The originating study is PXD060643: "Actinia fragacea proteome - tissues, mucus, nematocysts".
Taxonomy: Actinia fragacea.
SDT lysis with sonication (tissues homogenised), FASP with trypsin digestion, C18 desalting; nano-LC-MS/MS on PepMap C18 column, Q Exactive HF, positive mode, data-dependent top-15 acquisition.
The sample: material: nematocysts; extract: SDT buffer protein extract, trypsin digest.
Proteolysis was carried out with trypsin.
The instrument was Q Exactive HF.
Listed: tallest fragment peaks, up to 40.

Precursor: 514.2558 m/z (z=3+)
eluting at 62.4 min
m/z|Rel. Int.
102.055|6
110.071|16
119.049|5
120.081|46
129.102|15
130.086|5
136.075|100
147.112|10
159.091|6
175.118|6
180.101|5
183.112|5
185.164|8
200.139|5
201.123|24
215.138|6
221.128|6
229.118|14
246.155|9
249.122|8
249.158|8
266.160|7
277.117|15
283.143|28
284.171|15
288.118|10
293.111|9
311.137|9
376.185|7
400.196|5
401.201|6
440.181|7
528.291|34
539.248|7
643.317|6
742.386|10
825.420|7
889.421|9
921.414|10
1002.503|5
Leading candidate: YFEVIM[Oxidation]VDPFHK
Estimated probability: 99%
Mods: oxidation on M6
Formula: C74H105N15O19S
Calculated monoisotopic mass: 1539.7432 Da
Mass error: +1.5 ppm
Share of listed intensity explained: 79%
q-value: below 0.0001
Neutral mass: 1539.746 Da
Assigned peaks: 147.112: y1+ | 284.171: y2+ | 528.291: y4+ | 643.317: y5+ | 742.386: y6+ | 889.421: y7+ | 1002.503: y8+ | 311.137: b2+ | 440.181: b3+ | 539.248: b4+ | 129.102: y1-H2O+ | 130.086: y1-NH3+ | 266.160: y2-H2O+ | 825.420: y7-CH4SO+ | 283.143: a2+ | 201.123: int(EV-CO) | 229.118: int(EV) | 249.122: int(FE-CO) | 277.117: int(FE) | 376.185: int(FEV) | 102.055: Imm-E | 110.071: Imm-H | 120.081: Imm-F | 136.075: Imm-Y